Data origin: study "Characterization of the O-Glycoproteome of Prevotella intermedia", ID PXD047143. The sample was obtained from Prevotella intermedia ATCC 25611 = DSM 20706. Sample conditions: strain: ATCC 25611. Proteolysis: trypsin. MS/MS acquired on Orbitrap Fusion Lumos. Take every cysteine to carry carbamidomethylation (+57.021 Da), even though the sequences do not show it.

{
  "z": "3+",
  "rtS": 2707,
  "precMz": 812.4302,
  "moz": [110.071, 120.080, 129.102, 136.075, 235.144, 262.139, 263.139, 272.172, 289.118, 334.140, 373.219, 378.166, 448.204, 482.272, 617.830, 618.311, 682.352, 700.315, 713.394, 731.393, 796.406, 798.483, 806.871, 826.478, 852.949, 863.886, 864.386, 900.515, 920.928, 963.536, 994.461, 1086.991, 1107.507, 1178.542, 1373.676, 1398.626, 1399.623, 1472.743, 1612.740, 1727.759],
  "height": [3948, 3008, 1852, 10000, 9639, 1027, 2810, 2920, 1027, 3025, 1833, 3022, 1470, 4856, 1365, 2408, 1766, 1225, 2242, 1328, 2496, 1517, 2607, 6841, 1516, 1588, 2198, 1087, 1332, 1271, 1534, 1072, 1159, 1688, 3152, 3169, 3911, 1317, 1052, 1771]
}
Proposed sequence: GRIETGVIHVGDEVELLGLGEDK
Confidence: 99%
PTMs: none
Molecular formula: C105H175N29O37
Theoretical neutral mass: 2434.2704 Da
Error: -0.7 ppm
Bond coverage: 11 of 22
Taxon: Prevotella intermedia
Observed mass: 2434.269 Da
Order not fixed by the main ion series: G1-V7, G11-D12, V14-E15, G18-L19, G20-E21, D22-K23
Peak annotations: 110.071 = imm(H), 129.102 = y1-H2O, 262.139 = y2, 448.204 = y4, 482.272 = b9(2+), 617.830 = b12(2+), 618.311 = y6, 682.352 = b13(2+), 713.394 = b7, 731.393 = y7, 796.406 = b15(2+), 798.483 = a8, 826.478 = b8, 852.949 = b16(2+), 963.536 = b9, 1373.676 = y13, 1472.743 = y14